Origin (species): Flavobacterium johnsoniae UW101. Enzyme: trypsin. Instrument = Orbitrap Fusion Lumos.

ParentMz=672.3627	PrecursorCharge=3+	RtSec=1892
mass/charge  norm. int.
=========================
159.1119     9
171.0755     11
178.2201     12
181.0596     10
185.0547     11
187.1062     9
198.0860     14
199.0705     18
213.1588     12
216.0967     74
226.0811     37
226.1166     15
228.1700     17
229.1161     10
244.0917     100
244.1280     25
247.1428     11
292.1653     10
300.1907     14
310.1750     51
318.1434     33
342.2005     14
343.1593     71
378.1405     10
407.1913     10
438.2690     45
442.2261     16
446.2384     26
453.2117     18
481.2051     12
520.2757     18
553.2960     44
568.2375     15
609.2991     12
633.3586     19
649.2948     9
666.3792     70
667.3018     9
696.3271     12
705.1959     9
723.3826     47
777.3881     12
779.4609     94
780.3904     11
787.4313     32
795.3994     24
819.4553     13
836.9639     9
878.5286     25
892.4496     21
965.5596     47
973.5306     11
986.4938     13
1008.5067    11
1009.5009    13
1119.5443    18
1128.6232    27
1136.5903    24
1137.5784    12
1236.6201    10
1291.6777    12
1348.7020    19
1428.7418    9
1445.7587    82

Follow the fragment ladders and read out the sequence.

The 3+ precursor ion, m/z 672.3627, has neutral mass 2014.066 Da.

y ladder as read from the C-terminus, with water plus a proton (19.018) as the base:
y2 310.1750: +291.1572 = perhaps K + Y (order unknown)
y3 438.2690: +128.0940 = K
y4 553.2960: +115.0270 = D
y5 666.3792: +113.0832 = L/I
y6 779.4609: +113.0817 = L/I
y7 878.5286: +99.0677 = V
y8 965.5596: +87.0310 = S
y9 1128.6232: +163.0636 = Y
y10 1291.6777: +163.0545 = Y
y11 1348.7020: +57.0243 = G
y12 1445.7587: +97.0567 = P
Spacing between the final y ion and MH+: 569.31 = a gap of unknown composition

b series (read from the N-terminus; start 1.007, a proton):
b2 244.0917: +243.0844 = perhaps D + Q, or E + N, or G + W (order unknown)
b3 343.1593: +99.0676 = V
b4 442.2261: +99.0668 = V
b? 1236.6201: +794.3940 = a gap of unknown composition

Given the precursor mass, the b ion at 442.2261 and the y ion at 1445.7587 break bonds that are 128.10 apart: K

Reading, N- to C-terminus: (243.0844 Da)VVKPGYYSVLLDK(291.1572 Da) (unresolved stretches are given as masses). L = Leu or Ile.

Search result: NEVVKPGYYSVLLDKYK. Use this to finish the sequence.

NE weighs 243.086, for the gap of 243.0844.
YK weighs 291.158, for the gap of 291.1572.
Calculated mass 2014.078 Da; observed 2014.066 Da.

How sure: 0.99
Peaks accounted for:
y2+	310.18
y3+	438.27
y4+	553.30
y5+	666.38
y6+	779.46
y7+	878.53
y8+	965.56
y9+	1128.62
y10+	1291.68
y11+	1348.70
y12+	1445.76
y12++	723.38
y13++	787.43
y14++	836.96
b2+	244.09
b3+	343.16
b4+	442.23
b11+	1236.62
y2-H2O+	292.17
y12-NH3+	1428.74
b2-H2O+	226.08
b10-H2O+	1119.54
a2+	216.10
int(SV-CO)	159.11
int(SV)	187.11
int(VL)	213.16
int(VK)	228.17
int(EV)	229.12
int(DK)	244.13
int(SVL)	300.19
int(PGY)	318.14
int(LLD)	342.20
int(DKY)	407.19
int(KPGY)	446.24
int(PGYY)	481.21
int(LDKY)	520.28
int(PGYYS)	568.24
int(PGYYSV)	667.30